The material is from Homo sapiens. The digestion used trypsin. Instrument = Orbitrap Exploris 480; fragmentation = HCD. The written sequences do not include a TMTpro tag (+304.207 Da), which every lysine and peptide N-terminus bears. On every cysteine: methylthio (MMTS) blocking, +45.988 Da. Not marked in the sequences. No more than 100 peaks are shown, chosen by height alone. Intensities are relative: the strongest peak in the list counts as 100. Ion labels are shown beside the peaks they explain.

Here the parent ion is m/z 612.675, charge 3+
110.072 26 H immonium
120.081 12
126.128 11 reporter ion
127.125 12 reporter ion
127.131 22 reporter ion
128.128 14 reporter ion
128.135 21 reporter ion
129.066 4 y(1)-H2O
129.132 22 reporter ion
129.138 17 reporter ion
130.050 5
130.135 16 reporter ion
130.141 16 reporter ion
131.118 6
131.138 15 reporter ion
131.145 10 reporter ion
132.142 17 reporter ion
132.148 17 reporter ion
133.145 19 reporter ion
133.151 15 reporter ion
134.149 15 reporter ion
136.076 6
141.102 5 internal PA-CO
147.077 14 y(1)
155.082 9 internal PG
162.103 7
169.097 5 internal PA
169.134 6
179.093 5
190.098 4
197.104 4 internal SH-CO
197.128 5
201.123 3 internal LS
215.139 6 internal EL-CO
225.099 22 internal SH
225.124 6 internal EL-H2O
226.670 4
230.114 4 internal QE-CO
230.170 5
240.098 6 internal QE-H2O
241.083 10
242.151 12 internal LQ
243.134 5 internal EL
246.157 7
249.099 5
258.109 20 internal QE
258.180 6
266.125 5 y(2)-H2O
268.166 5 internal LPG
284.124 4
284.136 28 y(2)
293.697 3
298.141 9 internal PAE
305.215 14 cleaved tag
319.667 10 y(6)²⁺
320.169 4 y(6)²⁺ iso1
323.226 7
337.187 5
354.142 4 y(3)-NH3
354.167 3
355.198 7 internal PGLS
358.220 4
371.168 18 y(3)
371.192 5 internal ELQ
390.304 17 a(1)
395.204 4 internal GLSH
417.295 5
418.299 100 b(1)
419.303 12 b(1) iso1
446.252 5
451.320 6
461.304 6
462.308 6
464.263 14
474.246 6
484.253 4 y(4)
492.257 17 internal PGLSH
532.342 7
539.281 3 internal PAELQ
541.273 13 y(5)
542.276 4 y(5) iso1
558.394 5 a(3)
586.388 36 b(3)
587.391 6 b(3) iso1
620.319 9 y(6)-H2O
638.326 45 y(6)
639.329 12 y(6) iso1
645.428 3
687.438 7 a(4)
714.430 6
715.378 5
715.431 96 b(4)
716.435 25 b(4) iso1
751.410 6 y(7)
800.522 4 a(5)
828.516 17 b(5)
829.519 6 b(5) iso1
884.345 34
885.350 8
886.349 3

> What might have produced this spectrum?
LPAELQELPGLSHQ
P(correct): 99%

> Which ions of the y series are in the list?
y1, y2, y3, y4, y5, y6 and y7.